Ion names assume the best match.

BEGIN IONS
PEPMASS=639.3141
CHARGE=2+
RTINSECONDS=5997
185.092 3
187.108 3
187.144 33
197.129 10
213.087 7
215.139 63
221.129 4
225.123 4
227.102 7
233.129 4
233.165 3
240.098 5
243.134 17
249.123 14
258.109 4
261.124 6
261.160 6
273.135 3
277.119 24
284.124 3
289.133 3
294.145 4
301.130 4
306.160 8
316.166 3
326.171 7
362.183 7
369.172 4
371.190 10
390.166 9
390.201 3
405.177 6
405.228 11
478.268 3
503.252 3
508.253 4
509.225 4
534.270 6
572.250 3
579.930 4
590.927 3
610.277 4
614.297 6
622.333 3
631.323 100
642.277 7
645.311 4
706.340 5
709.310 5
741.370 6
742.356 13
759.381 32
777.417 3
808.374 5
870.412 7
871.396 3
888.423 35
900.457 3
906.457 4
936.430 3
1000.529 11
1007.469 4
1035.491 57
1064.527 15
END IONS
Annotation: 215.14 is a2, 225.12 is b2-H2O, 227.10 is int. PE, 233.17 is int. IF-CO, 240.10 is int. EQ-H2O, 243.13 is b2, 249.12 is int. FE-CO, 258.11 is int. EQ, 261.16 is int. IF, 277.12 is int. FE, 289.13 is y2-NH3, 306.16 is y2, 316.17 is y5++, 326.17 is int. PEV, 371.19 is y6-H2O++, 390.20 is b3, 405.18 is int. FEQ, 405.23 is y3, 534.27 is y4, 614.30 is y5-NH3, 631.32 is y5, 741.37 is y6-H2O, 742.36 is y6-NH3, 759.38 is y6, 870.41 is y7-H2O, 871.40 is y7-NH3, 888.42 is y7, 1035.49 is y8
Matches:
- EIFEQPEVMR: very strong, 99%
Mods: none; Theoretical neutral mass: 1276.6122 Da; Measured neutral mass: 1276.614 Da; Residues whose order the peaks leave open: E1-I2, M9-R10
Probably co-isolated: TISAEEAVM(ox)AIK (2+), giving 478.27 is y4, 777.42 is y7, 906.46 is y8, 1064.53 is y10

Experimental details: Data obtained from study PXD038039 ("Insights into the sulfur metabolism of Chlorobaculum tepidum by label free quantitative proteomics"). The sample analysed here came from Chlorobaculum tepidum TLS. Recorded for this sample: material: whole cell lysate; time: 20 hours post incubation. The proteins underwent trypsin digestion. Peptide fragmentation: HCD.